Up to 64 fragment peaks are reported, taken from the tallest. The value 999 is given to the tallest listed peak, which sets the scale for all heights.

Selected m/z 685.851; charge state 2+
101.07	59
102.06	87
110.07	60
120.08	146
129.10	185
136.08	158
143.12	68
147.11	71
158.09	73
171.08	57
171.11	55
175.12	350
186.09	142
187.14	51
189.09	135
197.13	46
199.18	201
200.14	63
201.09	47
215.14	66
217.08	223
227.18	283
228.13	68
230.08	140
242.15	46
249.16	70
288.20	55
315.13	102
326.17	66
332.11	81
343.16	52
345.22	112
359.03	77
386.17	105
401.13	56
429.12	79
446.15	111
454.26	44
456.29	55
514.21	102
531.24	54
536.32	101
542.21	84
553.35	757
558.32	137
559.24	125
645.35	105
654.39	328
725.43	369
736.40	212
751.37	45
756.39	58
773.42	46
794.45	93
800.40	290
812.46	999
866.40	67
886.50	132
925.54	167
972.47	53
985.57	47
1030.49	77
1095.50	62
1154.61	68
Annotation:
175.12,y(1)
288.20,y(2)
456.29,y(4)
553.35,y(5)
654.39,y(6)
725.43,y(7)
812.46,y(8)
925.54,y(9)
1154.61,y(11)
217.08,b(2)
332.11,b(3)
446.15,b(4)
559.24,b(5)
158.09,y(1)-NH3
536.32,y(5)-NH3
794.45,y(8)-H2O
429.12,b(4)-NH3
542.21,b(5)-NH3
189.09,a(2)
531.24,a(5)
200.14,internal NL-CO
228.13,internal NL
230.08,internal DN
343.16,internal DNL
102.06,imm(E)
Rank 1: SEDNLSATPPALR [confident]
Theoretical neutral mass: 1369.6838 Da
Explained intensity: 55%
Bonds covered: 10 of 12
Taxon: Homo sapiens
Looks chimeric with: NAEAVLQSPGLSGK, 2+, precursor 685.87. Ions: y(1) 147.11, b(2) 186.09, b(3) 315.13, b(4) 386.17, y(6) 558.32, y(7) 645.35, y(8) 773.42, y(9) 886.50, y(10) 985.57

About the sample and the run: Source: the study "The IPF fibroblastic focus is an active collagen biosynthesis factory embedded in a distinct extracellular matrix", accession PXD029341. Source organism: Homo sapiens. Sample conditions: material: lung tissue, laser capture microdissected; clinical group: non-fibrotic control. Protease for the digest: trypsin. Instrument used: Q Exactive HF. Fragmentation used: HCD.